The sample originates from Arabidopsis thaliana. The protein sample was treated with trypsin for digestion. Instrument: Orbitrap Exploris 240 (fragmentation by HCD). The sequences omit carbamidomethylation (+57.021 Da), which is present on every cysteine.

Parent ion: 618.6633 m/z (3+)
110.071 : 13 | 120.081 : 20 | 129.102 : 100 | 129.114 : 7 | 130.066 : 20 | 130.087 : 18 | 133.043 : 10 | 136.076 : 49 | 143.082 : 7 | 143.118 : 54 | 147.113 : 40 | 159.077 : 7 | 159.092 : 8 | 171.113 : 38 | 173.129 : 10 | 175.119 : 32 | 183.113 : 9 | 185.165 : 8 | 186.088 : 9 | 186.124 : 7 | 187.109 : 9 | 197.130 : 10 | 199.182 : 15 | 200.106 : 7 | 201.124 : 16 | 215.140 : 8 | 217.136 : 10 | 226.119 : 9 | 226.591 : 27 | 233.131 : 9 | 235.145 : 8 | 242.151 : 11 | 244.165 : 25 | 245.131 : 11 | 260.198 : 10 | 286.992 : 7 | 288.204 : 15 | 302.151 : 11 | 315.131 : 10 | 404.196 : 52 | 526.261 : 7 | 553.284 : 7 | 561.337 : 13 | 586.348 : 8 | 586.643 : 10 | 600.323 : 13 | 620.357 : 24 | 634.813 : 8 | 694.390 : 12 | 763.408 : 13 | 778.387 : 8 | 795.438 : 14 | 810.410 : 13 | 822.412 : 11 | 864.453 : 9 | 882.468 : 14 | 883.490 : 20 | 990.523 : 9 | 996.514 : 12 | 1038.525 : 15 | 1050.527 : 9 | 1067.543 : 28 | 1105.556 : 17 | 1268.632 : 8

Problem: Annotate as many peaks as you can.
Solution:
147.113,y1 +K
260.198,y2 +L
561.337,y5 +PGF
990.523,y9
1105.556,y10 +N(+0.98)
553.284,y10^2
1268.632,y11 +Y
634.813,y11^2
778.387,y14^2 +STV
586.348,b6
864.453,b8 +YN(+0.98)
1050.527,b10 +GE
129.102,y1-18
130.087,y1-17
183.113,b2-17
235.145,b5-18^2
302.151,PGF internal
120.081,immonium F
136.076,immonium Y

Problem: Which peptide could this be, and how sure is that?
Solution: KAVSTVYN(+0.98)GEDKPGFLK
Assignment confidence: very high, 99%